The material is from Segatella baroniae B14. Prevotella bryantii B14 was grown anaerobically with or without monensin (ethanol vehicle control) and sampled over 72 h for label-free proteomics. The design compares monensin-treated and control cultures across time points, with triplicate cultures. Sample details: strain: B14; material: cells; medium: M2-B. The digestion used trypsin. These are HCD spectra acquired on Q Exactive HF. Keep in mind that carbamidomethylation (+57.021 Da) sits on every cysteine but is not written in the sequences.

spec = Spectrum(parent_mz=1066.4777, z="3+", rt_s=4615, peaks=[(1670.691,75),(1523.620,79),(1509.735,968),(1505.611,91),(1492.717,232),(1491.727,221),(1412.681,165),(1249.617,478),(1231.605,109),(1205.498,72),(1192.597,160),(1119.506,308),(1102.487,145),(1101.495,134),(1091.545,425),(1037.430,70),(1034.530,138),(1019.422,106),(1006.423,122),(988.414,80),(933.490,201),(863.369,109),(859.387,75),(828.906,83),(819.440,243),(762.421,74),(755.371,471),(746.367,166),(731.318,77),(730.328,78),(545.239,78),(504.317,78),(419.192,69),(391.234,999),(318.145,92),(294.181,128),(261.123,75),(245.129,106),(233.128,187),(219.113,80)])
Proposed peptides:
1. FAANGTWDSSWGSSSFPYGTGTNGGSNIPFK [99%]
Precursor mass error: -1.6 ppm
Intensity explained: 85%
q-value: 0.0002
Protein: Outer membrane protein (PBR_0330, D8DXY1)
Neutral mass: 3196.411 Da
Explained peaks:
  294.181 y2
  391.234 y3
  504.317 y4
  762.421 y7
  819.440 y8
  1034.530 y10
  1091.545 y11
  1192.597 y12
  1249.617 y13
  1412.681 y14
  1509.735 y15
  755.371 y15++
  828.906 y16++
  219.113 b2
  863.369 b8
  1037.430 b10
  1231.605 y13-H2O
  1491.727 y15-H2O
  1492.717 y15-NH3
  746.367 y15-H2O++
  545.239 b6-NH3
  730.328 b7-H2O
  731.318 b7-NH3
  1019.422 b10-H2O
  1205.498 b11-H2O
  1523.620 b15-H2O
  1670.691 b16-H2O
  233.128 int(PY-CO)
  245.129 int(FP)
  261.123 int(PY)
  318.145 int(PYG)
  419.192 int(SSFP)